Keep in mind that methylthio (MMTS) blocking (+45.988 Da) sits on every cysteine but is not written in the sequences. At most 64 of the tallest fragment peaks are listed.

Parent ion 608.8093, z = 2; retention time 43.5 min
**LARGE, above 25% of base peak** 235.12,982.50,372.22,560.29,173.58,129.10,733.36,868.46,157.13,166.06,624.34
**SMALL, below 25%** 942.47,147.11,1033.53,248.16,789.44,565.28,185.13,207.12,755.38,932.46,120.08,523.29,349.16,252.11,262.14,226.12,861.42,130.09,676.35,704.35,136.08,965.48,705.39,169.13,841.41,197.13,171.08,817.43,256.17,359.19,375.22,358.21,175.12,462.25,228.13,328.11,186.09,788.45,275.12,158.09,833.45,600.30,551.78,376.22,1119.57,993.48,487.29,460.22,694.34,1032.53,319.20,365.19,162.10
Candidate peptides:
  PHNLMTFQTK (prob. 0.99)
Mods: none
Chemical formula: C54H85N15O15S
Monoisotopic mass: 1215.6070 Da
Mass error: -2.4 ppm
Backbone bonds with an ion: 9 of 9
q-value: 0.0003
Protein: Translocating chain-associated membrane protein 1 (Tram1, Q91V04)
Position in protein: 157-166
Precursor neutral mass: 1215.604 Da
Peptide ends: one end was not made by the enzyme
Peak assignments: 120.08 is Imm-F | 129.10 is y(1)-H2O | 130.09 is y(1)-NH3 | 147.11 is y(1) | 207.12 is a(2) | 228.13 is internal-NL | 235.12 is b(2) | 248.16 is y(2) | 252.11 is internal-HN | 349.16 is b(3) | 358.21 is y(3)-H2O | 359.19 is y(3)-NH3 | 365.19 is internal-HNL | 376.22 is y(3) | 460.22 is internal-NLMT | 462.25 is b(4) | 523.29 is y(4) | 551.78 is y(9)-NH3^2 | 560.29 is y(9)^2 | 600.30 is prec-NH3^2 | 624.34 is y(5) | 694.34 is b(6) | 755.38 is y(6) | 841.41 is b(7) | 868.46 is y(7) | 965.48 is y(8)-NH3 | 982.50 is y(8) | 1119.57 is y(9)

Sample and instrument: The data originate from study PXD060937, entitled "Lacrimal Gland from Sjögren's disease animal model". The sample was taken from Mus musculus. Conditions of this sample: material: lacrimal gland; strain: NOR/LtJ (NOD-derived); health: Sjögren's disease model (dry eye); time: 38 weeks of age; extract: urea lysate, S-Trap tryptic digest. The protein sample was treated with trypsin for digestion. Note that the data were acquired on Orbitrap Fusion ETD with HCD fragmentation.